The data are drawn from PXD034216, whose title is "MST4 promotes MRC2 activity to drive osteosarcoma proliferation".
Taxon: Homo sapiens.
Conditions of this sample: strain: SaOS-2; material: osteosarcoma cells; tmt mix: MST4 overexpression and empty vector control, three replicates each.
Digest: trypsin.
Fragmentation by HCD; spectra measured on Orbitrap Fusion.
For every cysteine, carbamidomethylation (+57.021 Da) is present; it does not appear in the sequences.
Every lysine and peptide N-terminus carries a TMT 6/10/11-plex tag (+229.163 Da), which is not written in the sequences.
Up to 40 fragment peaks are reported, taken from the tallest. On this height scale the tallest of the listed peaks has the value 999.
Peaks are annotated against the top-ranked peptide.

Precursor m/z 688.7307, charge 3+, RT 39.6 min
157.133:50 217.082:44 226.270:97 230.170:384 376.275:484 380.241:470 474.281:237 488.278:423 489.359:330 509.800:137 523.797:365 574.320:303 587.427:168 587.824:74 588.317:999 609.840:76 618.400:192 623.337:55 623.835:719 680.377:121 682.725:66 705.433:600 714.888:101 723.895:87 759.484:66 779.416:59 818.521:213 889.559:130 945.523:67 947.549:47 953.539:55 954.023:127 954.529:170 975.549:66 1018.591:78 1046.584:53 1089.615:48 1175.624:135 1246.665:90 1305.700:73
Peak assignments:
217.082,internal SE
230.170,tag ion
376.275,y1
380.241,b3 2+
488.278,b5 2+
489.359,y2
509.800,y7 2+
523.797,b6 2+
587.427,b1
588.317,b7 2+
609.840,y9 2+
618.400,y3
623.835,b8 2+
680.377,b9 2+
682.725,precursor-H2O 3+
705.433,y4
714.888,b10-H2O 2+
723.895,b10 2+
779.416,b11-H2O 2+
818.521,y5
889.559,y6
947.549,a5
975.549,b5
1018.591,y7
1046.584,b6
1175.624,b7
1246.665,b8
1305.700,y10
ID: KGDSEAEALSEIK
Match confidence: confident
Molecular formula: C81[13C]12H157N18[15N]3O30; Precursor error: -0.8 ppm; Intensity explained: 83%; From protein: FK506-binding protein 15 (FKBP15, Q5T1M5); Protein positions: 1009-1021; Species: Homo sapiens; Measured neutral mass: 2063.170 Da; Order not fixed by the main ion series: G2-D3